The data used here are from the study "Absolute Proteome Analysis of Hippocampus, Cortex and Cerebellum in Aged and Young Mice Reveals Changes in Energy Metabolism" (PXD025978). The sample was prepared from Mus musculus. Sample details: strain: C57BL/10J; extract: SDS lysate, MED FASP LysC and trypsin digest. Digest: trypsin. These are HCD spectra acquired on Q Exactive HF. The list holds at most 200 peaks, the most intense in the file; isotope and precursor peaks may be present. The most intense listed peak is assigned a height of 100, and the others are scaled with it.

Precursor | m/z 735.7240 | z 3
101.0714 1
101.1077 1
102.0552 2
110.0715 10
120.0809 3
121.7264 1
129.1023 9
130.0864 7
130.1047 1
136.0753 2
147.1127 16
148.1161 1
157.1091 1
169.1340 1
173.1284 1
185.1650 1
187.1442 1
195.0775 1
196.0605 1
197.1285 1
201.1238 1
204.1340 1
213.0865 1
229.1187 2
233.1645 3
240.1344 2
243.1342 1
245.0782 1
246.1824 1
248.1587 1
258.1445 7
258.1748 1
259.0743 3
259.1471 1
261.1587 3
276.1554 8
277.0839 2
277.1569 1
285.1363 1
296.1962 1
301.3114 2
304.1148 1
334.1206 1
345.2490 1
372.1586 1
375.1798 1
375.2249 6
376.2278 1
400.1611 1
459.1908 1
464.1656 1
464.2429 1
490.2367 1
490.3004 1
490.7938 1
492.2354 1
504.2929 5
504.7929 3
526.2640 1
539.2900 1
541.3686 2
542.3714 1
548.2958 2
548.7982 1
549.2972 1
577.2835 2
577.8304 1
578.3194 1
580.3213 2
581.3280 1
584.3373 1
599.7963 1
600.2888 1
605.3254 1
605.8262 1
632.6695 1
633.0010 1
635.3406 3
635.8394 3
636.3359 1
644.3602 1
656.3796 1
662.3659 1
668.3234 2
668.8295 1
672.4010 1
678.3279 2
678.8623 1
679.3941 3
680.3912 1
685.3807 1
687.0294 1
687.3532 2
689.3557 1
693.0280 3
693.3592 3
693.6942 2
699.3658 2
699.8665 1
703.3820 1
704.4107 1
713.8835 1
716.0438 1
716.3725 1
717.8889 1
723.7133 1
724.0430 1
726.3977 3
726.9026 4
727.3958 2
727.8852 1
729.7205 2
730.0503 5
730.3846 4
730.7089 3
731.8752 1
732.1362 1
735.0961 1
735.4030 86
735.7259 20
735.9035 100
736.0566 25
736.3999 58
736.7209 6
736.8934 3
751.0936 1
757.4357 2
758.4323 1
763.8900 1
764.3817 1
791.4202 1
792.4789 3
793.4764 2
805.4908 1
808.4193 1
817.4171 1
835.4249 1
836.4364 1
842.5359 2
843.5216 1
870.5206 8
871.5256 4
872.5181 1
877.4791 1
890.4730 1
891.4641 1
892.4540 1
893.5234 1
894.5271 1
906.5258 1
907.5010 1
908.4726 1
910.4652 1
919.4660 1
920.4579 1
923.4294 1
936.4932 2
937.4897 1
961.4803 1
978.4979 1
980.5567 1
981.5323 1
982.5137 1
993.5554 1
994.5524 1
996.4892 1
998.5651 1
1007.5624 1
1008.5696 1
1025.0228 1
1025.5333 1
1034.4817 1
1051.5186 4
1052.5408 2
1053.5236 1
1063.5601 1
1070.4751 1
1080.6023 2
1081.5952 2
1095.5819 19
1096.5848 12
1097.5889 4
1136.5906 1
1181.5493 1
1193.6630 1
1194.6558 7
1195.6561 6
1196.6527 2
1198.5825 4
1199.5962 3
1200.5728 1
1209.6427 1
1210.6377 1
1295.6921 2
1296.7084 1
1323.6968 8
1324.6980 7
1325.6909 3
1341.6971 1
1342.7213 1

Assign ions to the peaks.
y1 +K 147.1127
y4 +NRY 580.3213
y5 +V 679.3941
y6 +E 808.4193
y7 +Q 936.4932
y8 +D 1051.5186
y8²⁺ 526.2640
y9 +F 1198.5825
y9²⁺ 599.7963
y10²⁺ +H 668.3234
y17²⁺ 1025.0228
b7 757.4357
b8 +L 870.5206
b9 +H 1007.5624
b9²⁺ 504.2929
b10²⁺ +F 577.8304
b11²⁺ +D 635.3406
b12²⁺ +Q 699.3658
b13²⁺ +E 763.8900
y1-H2O 129.1023
y1-NH3 130.0864
y5-NH3 662.3659
y7-NH3 919.4660
y8-NH3 1034.4817
y9-NH3 1181.5493
parent-H2O³⁺ 729.7205
parent-NH3³⁺ 730.0503
parent³⁺ 735.7259
internal HFD 400.1611
immonium Q 101.0714
immonium K 101.1077
immonium E 102.0552
immonium H 110.0715
immonium F 120.0809
immonium Y 136.0753
y1-H2O isotope 130.1047
y1 isotope 148.1161
b9²⁺ isotope 504.7929
y4 isotope 581.3280
b11²⁺ isotope 635.8394
b11²⁺ 2nd isotope 636.3359
y10²⁺ isotope 668.8295
y5 isotope 680.3912
b12²⁺ isotope 699.8665
parent-NH3³⁺ isotope 730.3846
parent³⁺ isotope 736.0566
b7 isotope 758.4323
b8 isotope 871.5256
y7 isotope 937.4897
b9 isotope 1008.5696
y17²⁺ isotope 1025.5333
y9 isotope 1199.5962

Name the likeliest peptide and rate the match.
  RPYVIAGLHFDQEVNRYK | high
Further peaks fit a co-eluting peptide: LFYRVLTSDVEK [z=2] - b2 261.1587, y2 276.1554, y3 375.2249, y5 577.2835, y6 678.3279, y7 791.4202, b6 792.4789, b7 893.5234, b8 980.5567, b9 1095.5819, b10 1194.6558, y10 1209.6427, b11 1323.6968